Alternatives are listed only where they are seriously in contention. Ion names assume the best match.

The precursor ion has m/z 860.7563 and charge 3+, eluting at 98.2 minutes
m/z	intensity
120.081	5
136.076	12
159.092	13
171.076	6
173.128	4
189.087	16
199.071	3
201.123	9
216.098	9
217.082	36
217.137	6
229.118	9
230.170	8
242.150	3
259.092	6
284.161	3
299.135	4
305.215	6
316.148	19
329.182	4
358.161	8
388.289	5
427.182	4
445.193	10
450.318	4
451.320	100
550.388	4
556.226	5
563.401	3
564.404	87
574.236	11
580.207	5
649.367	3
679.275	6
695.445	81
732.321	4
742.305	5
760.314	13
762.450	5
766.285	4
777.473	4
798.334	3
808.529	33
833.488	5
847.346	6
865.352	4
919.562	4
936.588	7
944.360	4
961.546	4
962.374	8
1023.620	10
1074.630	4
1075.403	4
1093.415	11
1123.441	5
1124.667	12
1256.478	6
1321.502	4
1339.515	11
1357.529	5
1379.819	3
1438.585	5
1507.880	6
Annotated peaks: 451.32 y1 +K[TMTpro]; 564.40 y2 +L; 695.45 y3 +M; 808.53 y4 +L; 936.59 y5 +Q; 1023.62 y6 +S; 1124.67 y7 +T; 217.08 b2 +SE; 316.15 b3 +V; 445.19 b4 +E; 574.24 b5 +E; 760.31 b6 +W; 847.35 b7 +S; 962.37 b8 +D; 1093.42 b9 +M; 1256.48 b10 +Y; 1357.53 b11 +T; 919.56 y5-NH3; 199.07 b2-H2O; 427.18 b4-H2O; 556.23 b5-H2O; 742.31 b6-H2O; 944.36 b8-H2O; 1075.40 b9-H2O; 1339.52 b11-H2O; 1438.59 b12-H2O; 189.09 a2; 732.32 a6; 173.13 int TV-CO; 201.12 int TV; 216.10 int SQ; 229.12 int EV; 242.15 int QL; 259.09 int EE; 329.18 int SQL; 358.16 int EVE; 136.08 Y immonium; 159.09 W immonium; 305.22 intact tag
Possible peptides:
1) SEVEEWSDMYTVTSQLMLK[TMTpro] | 99%
PTMs: a TMTpro tag on K19
Chemical formula: C107[13C]7H179N23[15N]2O38S2
Calculated monoisotopic mass: 2579.2460 Da
Cleavages seen: 17 of 18
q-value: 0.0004
From protein: Cell adhesion molecule 1 (Cadm1, Q6AYP5)
Species: Rattus norvegicus
Order taken from the database: S1-E2

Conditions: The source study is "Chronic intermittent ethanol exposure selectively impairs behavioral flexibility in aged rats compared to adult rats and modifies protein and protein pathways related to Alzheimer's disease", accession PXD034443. Source species: Rattus norvegicus. The sample: material: hippocampus; time: young adult (8 weeks old at start); tmt mix: ethanol gavage and water gavage rats; fraction: 22. Protease used: trypsin. For these measurements the instrument was Q Exactive HF.